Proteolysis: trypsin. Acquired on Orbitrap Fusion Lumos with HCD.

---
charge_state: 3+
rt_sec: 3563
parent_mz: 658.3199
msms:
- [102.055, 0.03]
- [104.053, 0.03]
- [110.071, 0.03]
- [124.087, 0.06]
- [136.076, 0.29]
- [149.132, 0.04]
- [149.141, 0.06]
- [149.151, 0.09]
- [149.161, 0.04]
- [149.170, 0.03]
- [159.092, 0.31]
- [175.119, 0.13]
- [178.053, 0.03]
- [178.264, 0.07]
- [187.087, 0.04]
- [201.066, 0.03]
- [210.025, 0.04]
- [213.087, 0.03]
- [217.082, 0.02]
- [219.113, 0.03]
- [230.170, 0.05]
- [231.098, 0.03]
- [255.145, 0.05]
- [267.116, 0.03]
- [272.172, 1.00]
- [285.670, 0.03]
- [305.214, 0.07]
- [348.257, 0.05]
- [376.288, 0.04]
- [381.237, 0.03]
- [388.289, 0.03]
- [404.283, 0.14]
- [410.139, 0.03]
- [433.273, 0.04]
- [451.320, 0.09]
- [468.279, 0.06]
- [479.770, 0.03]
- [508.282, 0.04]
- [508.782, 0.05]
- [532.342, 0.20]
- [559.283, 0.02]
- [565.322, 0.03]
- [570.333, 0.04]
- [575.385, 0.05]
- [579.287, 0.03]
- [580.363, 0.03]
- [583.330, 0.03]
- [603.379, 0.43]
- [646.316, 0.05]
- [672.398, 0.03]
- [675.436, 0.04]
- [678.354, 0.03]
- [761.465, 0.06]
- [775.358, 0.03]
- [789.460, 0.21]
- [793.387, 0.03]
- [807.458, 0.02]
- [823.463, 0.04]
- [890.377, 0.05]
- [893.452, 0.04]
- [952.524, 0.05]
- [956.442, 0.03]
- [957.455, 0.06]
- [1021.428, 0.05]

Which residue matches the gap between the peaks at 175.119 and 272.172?
Gap: 97.053 | Match: proline (P) | Residue mass: 97.053

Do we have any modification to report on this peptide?
Yes, it bears a TMTpro tag on the N-terminus.

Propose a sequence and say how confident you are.
(+304.21)-VQAWYMDESTADPR, probability 0.99

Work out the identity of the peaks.
immonium E 102.055
immonium M 104.053
immonium Y 136.076
immonium W 159.092
y1 175.119
internal DP 213.087
internal ES 217.082
y2-NH3 255.145
y2 272.172
tag ion 305.214
a1 376.288
b1 404.283
internal YMD 410.139
b2 532.342
y5 559.283
a3 575.385
b3 603.379
y6 646.316
a4 761.465
y7 775.358
b4 789.460
b5 952.524
y9 1021.428